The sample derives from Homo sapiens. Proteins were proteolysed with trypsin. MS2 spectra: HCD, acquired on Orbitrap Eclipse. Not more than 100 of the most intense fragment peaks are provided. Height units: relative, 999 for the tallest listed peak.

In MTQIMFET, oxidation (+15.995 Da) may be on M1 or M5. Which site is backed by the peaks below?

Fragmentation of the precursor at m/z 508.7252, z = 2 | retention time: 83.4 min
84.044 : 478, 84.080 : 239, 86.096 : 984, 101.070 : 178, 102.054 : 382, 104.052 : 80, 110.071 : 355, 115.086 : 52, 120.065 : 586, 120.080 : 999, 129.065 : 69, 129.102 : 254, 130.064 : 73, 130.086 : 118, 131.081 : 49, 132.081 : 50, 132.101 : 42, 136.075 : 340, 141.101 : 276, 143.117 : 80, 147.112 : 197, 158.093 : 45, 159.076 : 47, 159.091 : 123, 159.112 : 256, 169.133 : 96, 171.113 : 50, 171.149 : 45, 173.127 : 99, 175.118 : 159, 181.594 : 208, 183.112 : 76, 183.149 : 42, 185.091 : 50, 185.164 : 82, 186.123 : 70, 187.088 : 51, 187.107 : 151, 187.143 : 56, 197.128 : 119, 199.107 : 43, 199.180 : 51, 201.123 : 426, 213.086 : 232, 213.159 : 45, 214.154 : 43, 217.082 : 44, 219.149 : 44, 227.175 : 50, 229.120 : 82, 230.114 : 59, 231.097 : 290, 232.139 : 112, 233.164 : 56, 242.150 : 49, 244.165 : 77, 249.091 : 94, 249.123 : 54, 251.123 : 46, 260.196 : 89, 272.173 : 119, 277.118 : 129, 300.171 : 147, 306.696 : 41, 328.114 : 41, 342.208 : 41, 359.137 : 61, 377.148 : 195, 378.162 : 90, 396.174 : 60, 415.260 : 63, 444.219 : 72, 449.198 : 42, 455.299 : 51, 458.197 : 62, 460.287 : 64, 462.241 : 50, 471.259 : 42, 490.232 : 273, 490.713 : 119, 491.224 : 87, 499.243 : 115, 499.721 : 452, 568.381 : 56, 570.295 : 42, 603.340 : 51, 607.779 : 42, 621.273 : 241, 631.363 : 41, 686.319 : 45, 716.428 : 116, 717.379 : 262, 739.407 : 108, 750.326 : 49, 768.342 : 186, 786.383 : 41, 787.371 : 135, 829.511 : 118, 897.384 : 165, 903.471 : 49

Checked against b2 at 249.091, b3 at 377.148 and b4 at 490.232: M1 fits, no fit for M5. It sits on M1: M(+15.99)TQIMFET.

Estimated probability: 0.99
Ion assignments:
m/z 120.08: imm F
m/z 86.10: imm L/I
m/z 120.07: y1
m/z 84.04: imm E-H2O
m/z 499.72: parent-H2O(2+)
m/z 102.05: y1-H2O
m/z 231.10: y2-H2O
m/z 490.23: b4
m/z 621.27: b5
m/z 377.15: b3
m/z 768.34: b6
m/z 101.07: imm Q
m/z 897.38: b7
m/z 249.09: b2
m/z 378.16: y3-H2O
m/z 104.05: imm M
m/z 359.14: b3-H2O
m/z 396.17: y3
m/z 185.09: b2-CH4SO
m/z 462.24: a4
m/z 750.33: b6-H2O